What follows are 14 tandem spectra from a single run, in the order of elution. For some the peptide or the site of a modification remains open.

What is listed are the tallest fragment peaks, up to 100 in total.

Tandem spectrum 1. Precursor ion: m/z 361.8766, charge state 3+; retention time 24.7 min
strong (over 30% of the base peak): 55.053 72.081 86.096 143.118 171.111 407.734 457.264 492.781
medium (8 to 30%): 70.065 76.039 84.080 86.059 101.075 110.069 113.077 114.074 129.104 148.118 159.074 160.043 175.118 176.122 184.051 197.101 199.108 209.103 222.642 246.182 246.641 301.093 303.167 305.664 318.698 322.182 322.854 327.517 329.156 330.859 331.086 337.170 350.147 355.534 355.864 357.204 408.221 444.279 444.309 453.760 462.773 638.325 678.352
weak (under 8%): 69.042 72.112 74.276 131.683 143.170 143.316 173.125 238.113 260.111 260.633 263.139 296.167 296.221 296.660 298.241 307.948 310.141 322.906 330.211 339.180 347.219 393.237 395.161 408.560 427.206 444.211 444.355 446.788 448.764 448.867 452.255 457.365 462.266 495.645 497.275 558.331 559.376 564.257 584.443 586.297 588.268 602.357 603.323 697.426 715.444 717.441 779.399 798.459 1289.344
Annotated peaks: y1+ (175.118), y6++ (357.204), y7++ (407.734), y8++ (457.264), y9++ (492.781), b2+ (171.111), a2+ (143.118), imm(P) (70.065), imm(V) (72.081)
Proposed sequence: VAVTVGRPER (55%)

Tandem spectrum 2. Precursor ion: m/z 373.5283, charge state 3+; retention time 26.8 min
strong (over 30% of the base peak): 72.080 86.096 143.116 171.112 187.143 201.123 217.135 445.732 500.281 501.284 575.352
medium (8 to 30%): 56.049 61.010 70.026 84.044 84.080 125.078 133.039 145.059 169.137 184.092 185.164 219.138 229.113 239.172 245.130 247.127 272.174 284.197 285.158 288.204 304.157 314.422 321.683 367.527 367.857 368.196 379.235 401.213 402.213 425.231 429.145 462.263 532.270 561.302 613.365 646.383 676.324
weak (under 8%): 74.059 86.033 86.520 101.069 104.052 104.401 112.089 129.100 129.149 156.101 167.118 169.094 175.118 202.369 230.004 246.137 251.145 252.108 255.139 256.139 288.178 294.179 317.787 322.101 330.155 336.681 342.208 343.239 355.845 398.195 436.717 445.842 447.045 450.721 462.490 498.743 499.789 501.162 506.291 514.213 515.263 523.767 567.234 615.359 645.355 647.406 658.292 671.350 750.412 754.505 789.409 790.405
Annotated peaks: y1+ (175.118), y2+ (304.157), y4+ (561.302), y5+ (676.324), y6+ (789.409), y7++ (445.732), y5-NH3++ (330.155), b4-H2O+ (425.231), a2+ (201.123), precursor-H2O+++ (367.527), precursor-NH3+++ (367.857), imm(T) (74.059), imm(E-H2O) (84.044), imm(K-NH3) (84.080), imm(L/I) (86.096)
Proposed sequence: DLTLDEKER (80%)
Probable co-eluting peptide: VALSTVR [z=2] - b2+ (171.112), b3+ (284.197), y4+ (462.263), y5+ (575.352), y6+ (646.383)

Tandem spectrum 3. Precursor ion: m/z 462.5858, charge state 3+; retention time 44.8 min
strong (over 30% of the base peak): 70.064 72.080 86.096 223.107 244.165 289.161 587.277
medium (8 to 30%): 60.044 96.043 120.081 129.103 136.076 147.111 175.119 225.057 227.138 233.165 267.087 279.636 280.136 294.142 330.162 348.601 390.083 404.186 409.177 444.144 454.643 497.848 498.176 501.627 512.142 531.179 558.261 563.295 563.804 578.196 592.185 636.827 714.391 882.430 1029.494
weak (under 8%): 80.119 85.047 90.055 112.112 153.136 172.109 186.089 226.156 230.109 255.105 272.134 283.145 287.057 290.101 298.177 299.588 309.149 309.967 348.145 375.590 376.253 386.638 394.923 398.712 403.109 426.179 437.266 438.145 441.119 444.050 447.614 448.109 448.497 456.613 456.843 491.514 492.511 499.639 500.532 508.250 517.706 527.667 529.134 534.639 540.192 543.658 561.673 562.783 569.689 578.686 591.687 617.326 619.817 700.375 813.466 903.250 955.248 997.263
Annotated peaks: y1+ (147.111), y2+ (244.165), y10++ (563.295), y11++ (636.827), b6+ (714.391), b7+ (813.466), y1-H2O+ (129.103), y2-H2O+ (226.156), y2-NH3+ (227.138), b7-NH3++ (398.712), b10-H2O++ (562.783), a2+ (233.165), imm(P) (70.064), imm(V) (72.080), imm(L/I) (86.096), imm(F) (120.081)
Proposed sequence: LFARPEVVDDPK (75%)

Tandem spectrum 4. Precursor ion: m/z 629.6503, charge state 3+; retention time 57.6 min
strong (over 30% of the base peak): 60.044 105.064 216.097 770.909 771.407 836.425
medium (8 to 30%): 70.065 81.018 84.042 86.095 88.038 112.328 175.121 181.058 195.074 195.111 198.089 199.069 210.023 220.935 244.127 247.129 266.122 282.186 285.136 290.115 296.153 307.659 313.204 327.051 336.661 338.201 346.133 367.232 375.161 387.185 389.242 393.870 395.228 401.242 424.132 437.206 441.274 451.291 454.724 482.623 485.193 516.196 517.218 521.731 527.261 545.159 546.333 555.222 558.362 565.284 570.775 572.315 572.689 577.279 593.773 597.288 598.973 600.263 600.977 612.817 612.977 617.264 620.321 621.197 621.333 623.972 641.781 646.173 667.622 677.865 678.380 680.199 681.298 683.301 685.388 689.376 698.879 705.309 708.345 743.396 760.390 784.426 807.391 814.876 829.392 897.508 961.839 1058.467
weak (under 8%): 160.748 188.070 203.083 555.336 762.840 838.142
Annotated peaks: y1+ (175.121), y11++ (621.333), y12++ (677.865), y14++ (770.909), y15++ (836.425), b2+ (216.097), y11-NH3++ (612.817), b2-H2O+ (198.089), b2-NH3+ (199.069), a1+ (60.044), precursor-NH3+++ (623.972), imm(P) (70.065), imm(L/I) (86.095), imm(D) (88.038), y14++ isotope (771.407)
Proposed sequence: SQMGEILAQGSLPEDRR (70%)

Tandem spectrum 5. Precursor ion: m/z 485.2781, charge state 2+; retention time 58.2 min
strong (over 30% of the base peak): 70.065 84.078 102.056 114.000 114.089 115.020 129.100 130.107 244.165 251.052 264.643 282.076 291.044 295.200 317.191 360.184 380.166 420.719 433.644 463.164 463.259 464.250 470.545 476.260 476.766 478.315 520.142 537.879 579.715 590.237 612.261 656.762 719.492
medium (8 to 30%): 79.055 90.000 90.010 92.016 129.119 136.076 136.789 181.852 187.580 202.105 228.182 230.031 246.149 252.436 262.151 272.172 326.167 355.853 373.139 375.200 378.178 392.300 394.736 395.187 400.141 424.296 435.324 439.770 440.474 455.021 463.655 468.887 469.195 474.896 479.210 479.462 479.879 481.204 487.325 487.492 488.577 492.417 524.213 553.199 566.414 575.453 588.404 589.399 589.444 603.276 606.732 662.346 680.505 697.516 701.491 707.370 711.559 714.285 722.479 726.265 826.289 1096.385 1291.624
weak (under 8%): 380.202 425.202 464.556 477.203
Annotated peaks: no ion series assigned
Proposed sequence: no reliable match

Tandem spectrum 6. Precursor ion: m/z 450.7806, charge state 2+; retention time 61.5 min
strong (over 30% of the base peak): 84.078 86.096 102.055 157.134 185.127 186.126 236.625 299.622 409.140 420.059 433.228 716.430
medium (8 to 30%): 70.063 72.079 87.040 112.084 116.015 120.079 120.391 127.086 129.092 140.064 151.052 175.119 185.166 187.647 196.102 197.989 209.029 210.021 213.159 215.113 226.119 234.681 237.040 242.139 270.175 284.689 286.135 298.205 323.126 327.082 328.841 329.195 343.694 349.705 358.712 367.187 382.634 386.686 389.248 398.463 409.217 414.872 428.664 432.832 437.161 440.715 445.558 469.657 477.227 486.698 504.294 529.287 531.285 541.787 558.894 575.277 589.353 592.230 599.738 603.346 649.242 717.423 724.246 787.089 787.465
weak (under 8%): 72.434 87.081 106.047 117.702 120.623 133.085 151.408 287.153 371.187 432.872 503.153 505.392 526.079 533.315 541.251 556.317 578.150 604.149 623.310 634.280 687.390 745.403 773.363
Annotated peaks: y1+ (175.119), y3+ (389.248), y5+ (603.346), y6+ (716.430), y6++ (358.712), y7+ (787.465), b2+ (185.127), a2+ (157.134), imm(V) (72.079), imm(L/I) (86.096)
Proposed sequence: LALVDTLR (65%)

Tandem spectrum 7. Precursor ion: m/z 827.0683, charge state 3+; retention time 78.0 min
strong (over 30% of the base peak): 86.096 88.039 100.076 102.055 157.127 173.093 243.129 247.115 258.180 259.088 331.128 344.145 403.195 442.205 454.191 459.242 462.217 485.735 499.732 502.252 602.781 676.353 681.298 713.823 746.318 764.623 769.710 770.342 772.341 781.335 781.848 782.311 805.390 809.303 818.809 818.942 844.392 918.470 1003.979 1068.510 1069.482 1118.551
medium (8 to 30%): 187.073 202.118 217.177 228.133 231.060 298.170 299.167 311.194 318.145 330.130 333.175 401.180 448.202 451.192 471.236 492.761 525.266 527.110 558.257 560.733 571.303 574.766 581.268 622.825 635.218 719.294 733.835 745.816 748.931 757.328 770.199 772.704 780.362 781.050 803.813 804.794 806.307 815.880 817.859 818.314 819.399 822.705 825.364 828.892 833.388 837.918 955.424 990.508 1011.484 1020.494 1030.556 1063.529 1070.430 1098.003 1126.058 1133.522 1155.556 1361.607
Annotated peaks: no ion series assigned
Proposed sequence: unassigned

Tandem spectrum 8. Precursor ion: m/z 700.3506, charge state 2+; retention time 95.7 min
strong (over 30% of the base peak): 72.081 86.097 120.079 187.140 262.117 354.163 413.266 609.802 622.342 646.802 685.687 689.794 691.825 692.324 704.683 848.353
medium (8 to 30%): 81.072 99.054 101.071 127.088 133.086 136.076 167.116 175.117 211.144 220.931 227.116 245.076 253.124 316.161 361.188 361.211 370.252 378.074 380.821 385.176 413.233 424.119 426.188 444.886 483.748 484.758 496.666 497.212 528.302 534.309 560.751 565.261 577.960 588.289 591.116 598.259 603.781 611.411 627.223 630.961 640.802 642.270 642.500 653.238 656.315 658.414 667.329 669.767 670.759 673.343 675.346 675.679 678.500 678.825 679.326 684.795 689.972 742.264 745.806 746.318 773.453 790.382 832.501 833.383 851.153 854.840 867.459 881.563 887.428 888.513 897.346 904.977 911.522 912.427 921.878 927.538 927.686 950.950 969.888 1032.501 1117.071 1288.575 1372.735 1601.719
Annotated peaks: no ion series assigned
Proposed sequence: no peptide assigned

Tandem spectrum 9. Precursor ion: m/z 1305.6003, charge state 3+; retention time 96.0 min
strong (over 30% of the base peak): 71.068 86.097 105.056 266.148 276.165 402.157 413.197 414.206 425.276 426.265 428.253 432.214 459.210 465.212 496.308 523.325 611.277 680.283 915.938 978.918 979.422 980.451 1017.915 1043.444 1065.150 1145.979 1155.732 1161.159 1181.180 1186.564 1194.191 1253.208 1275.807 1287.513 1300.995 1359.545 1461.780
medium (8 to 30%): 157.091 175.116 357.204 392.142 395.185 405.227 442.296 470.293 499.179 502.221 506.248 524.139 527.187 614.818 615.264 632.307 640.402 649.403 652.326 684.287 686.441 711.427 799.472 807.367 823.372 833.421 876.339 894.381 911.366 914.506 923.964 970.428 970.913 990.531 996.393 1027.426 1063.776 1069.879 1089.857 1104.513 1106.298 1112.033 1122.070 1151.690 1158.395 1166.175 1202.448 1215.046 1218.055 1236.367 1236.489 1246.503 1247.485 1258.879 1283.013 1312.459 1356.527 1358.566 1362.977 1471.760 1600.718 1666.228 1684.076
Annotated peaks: no ion series assigned
Proposed sequence: unidentified

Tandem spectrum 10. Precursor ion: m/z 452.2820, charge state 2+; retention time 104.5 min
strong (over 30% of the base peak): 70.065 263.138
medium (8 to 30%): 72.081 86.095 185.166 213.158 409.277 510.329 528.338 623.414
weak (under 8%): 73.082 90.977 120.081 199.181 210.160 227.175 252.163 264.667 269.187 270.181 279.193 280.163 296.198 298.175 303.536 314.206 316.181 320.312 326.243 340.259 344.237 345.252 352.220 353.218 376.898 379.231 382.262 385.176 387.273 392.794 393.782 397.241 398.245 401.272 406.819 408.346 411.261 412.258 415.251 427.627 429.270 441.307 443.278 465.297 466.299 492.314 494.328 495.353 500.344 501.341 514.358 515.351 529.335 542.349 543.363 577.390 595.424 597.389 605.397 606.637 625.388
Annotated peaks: no ion series assigned
Proposed sequence: no peptide assigned

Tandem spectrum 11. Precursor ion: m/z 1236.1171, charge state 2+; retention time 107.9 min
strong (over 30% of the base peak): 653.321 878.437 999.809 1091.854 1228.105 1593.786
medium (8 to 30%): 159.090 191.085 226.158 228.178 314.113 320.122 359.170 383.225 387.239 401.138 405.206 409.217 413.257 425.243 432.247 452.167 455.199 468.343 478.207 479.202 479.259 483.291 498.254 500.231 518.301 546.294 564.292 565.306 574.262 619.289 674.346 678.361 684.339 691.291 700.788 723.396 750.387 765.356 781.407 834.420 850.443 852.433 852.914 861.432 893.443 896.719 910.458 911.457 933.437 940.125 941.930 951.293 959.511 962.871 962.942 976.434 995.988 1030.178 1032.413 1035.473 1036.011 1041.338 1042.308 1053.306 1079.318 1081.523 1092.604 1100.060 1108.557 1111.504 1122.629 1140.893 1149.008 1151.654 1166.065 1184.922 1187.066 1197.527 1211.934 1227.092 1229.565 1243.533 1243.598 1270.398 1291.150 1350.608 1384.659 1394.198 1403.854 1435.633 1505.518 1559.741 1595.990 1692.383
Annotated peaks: no ion series assigned
Proposed sequence: none found

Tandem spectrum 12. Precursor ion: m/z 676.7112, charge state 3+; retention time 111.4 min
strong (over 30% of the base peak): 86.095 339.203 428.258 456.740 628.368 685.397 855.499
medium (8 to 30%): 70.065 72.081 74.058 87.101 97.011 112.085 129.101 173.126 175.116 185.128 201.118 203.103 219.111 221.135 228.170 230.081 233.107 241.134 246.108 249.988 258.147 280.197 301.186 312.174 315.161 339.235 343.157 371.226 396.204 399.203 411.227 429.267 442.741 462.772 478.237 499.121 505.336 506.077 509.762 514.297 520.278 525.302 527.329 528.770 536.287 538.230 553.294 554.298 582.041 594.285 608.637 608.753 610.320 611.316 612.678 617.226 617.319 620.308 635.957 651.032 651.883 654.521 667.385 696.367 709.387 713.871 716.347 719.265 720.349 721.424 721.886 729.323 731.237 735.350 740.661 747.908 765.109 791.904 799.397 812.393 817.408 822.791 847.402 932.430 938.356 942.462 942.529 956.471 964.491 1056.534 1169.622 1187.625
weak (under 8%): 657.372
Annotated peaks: no ion series assigned
Proposed sequence: unknown

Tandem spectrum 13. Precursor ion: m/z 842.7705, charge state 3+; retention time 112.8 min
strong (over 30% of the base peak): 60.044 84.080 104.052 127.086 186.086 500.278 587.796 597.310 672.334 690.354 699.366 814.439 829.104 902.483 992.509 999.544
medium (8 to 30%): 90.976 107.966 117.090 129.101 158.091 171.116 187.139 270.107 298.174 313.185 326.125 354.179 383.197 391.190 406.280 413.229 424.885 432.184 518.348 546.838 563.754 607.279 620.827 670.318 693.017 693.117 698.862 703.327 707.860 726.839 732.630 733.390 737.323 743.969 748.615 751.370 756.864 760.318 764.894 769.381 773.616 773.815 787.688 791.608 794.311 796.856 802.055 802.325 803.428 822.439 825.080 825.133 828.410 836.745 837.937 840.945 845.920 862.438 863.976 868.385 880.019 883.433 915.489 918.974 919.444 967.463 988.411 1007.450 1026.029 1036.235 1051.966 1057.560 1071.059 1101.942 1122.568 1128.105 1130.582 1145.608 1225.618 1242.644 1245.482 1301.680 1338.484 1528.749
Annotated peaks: no ion series assigned
Proposed sequence: none found

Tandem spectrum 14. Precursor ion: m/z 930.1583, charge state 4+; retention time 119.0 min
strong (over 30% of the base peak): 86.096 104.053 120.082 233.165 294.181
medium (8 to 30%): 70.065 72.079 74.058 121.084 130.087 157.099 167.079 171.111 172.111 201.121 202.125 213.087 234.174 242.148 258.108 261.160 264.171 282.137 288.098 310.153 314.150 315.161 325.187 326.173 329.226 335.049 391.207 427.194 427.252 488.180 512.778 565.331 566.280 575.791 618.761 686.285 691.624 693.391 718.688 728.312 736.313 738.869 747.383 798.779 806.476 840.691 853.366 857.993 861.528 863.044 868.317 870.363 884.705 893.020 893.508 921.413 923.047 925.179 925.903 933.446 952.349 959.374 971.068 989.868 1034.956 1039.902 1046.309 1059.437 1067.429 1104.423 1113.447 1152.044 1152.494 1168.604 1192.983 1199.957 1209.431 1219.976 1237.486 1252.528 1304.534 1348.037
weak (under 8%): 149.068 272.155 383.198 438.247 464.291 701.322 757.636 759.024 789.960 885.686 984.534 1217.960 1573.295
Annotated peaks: no ion series assigned
Proposed sequence: no reliable match

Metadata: Species sampled: Haloferax mediterranei ATCC 33500. Membrane pellet solubilised with Triton X-100, enriched by DEAE-Sepharose then Q-Sepharose; TCA precipitation, reduction, alkylation, trypsin in-solution digestion, C18 desalting; Agilent 1290 LC with AdvanceBio peptide mapping column, 6550 QTOF, positive ESI, Auto MS/MS top 20. Sample conditions: strain: R-4 (ATCC 33500); material: membrane fraction (detergent micelles); genotype: wild type; treatment: anaerobic with 50 mM nitrate (denitrifying); time: 6 days anaerobic incubation; medium: 20% salt water with 0.5% yeast extract; extract: Triton X-100 solubilised membrane proteins; method: reversed-phase peptide LC, positive ESI QTOF, Auto MS/MS. Proteolysis was carried out with trypsin. Dissociation method: CID.